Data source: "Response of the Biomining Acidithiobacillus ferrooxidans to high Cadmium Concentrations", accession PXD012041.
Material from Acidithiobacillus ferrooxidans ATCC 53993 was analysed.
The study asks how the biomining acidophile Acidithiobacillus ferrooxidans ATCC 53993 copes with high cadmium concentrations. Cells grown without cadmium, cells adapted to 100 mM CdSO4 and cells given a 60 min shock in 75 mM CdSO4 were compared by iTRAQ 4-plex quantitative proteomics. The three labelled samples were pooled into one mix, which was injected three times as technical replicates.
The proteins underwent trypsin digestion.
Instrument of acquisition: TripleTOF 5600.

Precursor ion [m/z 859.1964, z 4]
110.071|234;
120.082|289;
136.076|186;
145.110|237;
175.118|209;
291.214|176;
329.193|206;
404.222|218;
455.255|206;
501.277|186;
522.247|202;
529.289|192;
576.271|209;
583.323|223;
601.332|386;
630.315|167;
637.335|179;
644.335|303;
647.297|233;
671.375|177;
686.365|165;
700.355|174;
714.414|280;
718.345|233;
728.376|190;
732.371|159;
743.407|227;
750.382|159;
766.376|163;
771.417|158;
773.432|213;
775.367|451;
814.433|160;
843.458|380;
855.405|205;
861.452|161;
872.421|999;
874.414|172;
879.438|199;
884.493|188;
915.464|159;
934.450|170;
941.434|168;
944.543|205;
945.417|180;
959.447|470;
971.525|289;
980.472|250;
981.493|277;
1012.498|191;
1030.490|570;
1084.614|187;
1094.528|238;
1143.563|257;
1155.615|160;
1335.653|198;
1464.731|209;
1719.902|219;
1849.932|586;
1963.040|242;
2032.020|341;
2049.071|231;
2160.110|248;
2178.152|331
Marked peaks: 120.08 imm. F; 145.11 whole tag; 175.12 y1; 404.22 y3; 576.27 y5; 583.32 b4-H2O; 601.33 b4; 714.41 b5; 718.35 y7; 775.37 y8; 843.46 b6; 855.41 y9-NH3; 872.42 y9; 941.43 y10-H2O; 959.45 y10; 971.53 b7; 1012.50 y11-H2O; 1030.49 y11; 1084.61 b8; 1143.56 y12; 1849.93 b14; 1963.04 b15; 2160.11 b17-H2O; 2178.15 b17
Interpretation: (itraq4)-LQSQLEQLAFRFDELSQLLASPGAAGDTQR
Certainty: 99%
Could also be: n/a
Calculated mass: 3432.7759 Da; Bonds covered: 17 of 29; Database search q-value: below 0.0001; Protein: Peptide chain release factor 1 (prfA, A0A2W1K225); Protein's organism: Acidithiobacillus ferrooxidans